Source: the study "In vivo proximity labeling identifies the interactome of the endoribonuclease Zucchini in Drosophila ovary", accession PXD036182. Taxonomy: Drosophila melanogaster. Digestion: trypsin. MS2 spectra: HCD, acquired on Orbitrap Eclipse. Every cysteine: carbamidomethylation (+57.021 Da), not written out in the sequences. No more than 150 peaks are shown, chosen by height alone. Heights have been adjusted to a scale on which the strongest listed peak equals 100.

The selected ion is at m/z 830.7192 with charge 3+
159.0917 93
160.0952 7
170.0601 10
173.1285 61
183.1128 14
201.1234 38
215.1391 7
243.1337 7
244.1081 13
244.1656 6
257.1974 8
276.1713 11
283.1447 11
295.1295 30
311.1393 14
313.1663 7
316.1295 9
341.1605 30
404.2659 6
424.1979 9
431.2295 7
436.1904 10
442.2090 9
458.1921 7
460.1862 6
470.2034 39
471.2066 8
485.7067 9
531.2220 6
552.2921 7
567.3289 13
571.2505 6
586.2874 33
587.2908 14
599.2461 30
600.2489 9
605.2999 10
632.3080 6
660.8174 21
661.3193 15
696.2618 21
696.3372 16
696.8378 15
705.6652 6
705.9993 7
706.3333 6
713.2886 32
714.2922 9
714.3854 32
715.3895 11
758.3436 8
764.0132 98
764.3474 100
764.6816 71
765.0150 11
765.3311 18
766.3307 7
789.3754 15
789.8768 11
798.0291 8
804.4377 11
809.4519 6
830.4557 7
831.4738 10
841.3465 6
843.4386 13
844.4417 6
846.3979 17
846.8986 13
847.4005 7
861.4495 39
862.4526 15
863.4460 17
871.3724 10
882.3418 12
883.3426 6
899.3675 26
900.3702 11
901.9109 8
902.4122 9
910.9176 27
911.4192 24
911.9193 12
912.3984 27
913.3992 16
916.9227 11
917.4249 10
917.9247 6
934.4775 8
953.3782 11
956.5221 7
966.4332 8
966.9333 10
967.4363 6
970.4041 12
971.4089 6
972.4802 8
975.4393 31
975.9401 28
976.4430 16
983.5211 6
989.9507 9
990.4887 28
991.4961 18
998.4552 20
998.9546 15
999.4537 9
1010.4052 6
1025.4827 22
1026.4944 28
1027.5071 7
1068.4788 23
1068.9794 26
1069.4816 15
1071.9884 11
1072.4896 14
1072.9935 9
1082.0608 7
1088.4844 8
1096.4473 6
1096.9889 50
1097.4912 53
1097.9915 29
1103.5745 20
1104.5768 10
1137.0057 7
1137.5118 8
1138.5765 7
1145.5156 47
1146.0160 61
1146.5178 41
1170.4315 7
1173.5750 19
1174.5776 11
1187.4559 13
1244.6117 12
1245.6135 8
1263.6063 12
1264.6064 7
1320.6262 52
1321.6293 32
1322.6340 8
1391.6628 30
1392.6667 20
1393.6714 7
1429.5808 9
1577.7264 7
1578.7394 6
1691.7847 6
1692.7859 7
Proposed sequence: VTPGWEENWAGCLEFKKYFE 99%
Modifications: only the fixed ones; Chemical formula: C117H160N26O33S; Calculated mass: 2489.1362 Da; Intensity explained: 75%; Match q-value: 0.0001; From protein: Glutathione S-transferase D1 (GstD1, P20432); Location: 190-209; Species: Drosophila melanogaster; Observed mass: 2489.136 Da
What each peak is: {"295.1295": "y2", "458.1921": "y3", "586.2874": "y4", "714.3854": "y5", "861.4495": "y6", "431.2295": "y6^2", "990.4887": "y7", "1103.5745": "y8", "552.2921": "y8^2", "1263.6063": "y9", "632.3080": "y9^2", "1320.6262": "y10", "660.8174": "y10^2", "1391.6628": "y11", "696.3372": "y11^2", "789.3754": "y12^2", "1691.7847": "y13", "846.3979": "y13^2", "910.9176": "y14^2", "975.4393": "y15^2", "1068.4788": "y16^2", "1096.9889": "y17^2", "1145.5156": "y18^2", "764.0132": "y18^3", "201.1234": "b2", "843.4386": "y6-H2O", "972.4802": "y7-H2O", "901.9109": "y14-H2O^2", "966.4332": "y15-H2O^2", "1088.4844": "y17-NH3^2", "1137.0057": "y18-NH3^2", "183.1128": "b2-H2O", "173.1285": "a2", "215.1391": "int. LE-CO", "243.1337": "int. LE", "244.1081": "int. GW", "257.1974": "int. KK", "276.1713": "int. FK", "283.1447": "int. YF-CO", "311.1393": "int. YF", "316.1295": "int. WE", "341.1605": "int. PGW", "404.2659": "int. FKK", "442.2090": "int. TPGW", "460.1862": "int. GCLE", "470.2034": "int. PGWE", "567.3289": "int. FKKY", "599.2461": "int. PGWEE", "713.2886": "int. PGWEEN", "159.0917": "W immonium", "160.0952": "W immonium M+1", "471.2066": "int. PGWE M+1", "587.2908": "y4 M+1", "600.2489": "int. PGWEE M+1", "661.3193": "y10^2 M+1", "696.8378": "y11^2 M+1", "714.2922": "int. PGWEEN M+1", "715.3895": "y5 M+1", "764.3474": "y18^3 M+1", "764.6816": "y18^3 M+2", "765.0150": "y18^3 M+3", "789.8768": "y12^2 M+1", "844.4417": "y6-H2O M+1", "846.8986": "y13^2 M+1", "847.4005": "y13^2 M+2", "862.4526": "y6 M+1", "902.4122": "y14-H2O^2 M+1", "911.4192": "y14^2 M+1", "911.9193": "y14^2 M+2", "966.9333": "y15-H2O^2 M+1", "967.4363": "y15-H2O^2 M+2", "975.9401": "y15^2 M+1", "976.4430": "y15^2 M+2", "991.4961": "y7 M+1", "1068.9794": "y16^2 M+1", "1069.4816": "y16^2 M+2", "1097.4912": "y17^2 M+1", "1097.9915": "y17^2 M+2", "1104.5768": "y8 M+1", "1137.5118": "y18-NH3^2 M+1", "1146.0160": "y18^2 M+1", "1146.5178": "y18^2 M+2", "1264.6064": "y9 M+1", "1321.6293": "y10 M+1", "1322.6340": "y10 M+2", "1392.6667": "y11 M+1", "1393.6714": "y11 M+2", "1692.7859": "y13 M+1"}